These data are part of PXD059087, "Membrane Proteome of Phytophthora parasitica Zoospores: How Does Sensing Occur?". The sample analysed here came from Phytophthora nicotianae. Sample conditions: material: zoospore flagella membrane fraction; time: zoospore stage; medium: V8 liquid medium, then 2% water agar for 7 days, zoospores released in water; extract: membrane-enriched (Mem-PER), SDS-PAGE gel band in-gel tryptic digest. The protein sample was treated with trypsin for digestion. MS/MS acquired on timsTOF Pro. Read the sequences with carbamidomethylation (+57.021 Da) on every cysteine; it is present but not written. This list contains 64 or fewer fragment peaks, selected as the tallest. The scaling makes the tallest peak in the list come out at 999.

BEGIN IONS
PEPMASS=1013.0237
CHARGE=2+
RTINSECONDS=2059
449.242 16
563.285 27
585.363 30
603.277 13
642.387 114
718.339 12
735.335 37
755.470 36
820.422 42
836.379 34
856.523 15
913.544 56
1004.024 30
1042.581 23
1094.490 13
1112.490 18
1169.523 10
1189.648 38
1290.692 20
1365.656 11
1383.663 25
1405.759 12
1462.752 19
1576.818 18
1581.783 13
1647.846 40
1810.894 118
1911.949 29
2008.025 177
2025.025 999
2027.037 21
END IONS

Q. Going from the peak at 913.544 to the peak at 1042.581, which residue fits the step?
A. That is a gap of 129.037, so it matches glutamate (E) (residue mass 129.043).

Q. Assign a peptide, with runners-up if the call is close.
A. ITYANGDTFEGTIGPDLLK - 99%

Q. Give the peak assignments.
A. 449.242 = b4 | 563.285 = b5 | 585.363 = y5 | 603.277 = b6-NH3 | 642.387 = y6 | 735.335 = b7 | 755.470 = y7 | 836.379 = b8 | 856.523 = y8 | 913.544 = y9 | 1004.024 = p-H2O²⁺ | 1042.581 = y10 | 1094.490 = b10-H2O | 1112.490 = b10 | 1169.523 = b11 | 1189.648 = y11 | 1290.692 = y12 | 1365.656 = b13-H2O | 1383.663 = b13 | 1462.752 = y14 | 1576.818 = y15 | 1647.846 = y16 | 1810.894 = y17 | 1911.949 = y18 | 2025.025 = p

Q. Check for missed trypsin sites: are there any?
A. No site was missed.

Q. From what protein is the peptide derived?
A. Peptidyl-tRNA hydrolase (AM587_10013152, A0A0W8BZN4), residues 602 to 620; it is shared, with other genes numbering 3.

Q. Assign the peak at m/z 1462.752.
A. Ion y14 is the peak at m/z 1462.752: the last 14 residues (GDTFEGTIGPDLLK), charge 1+.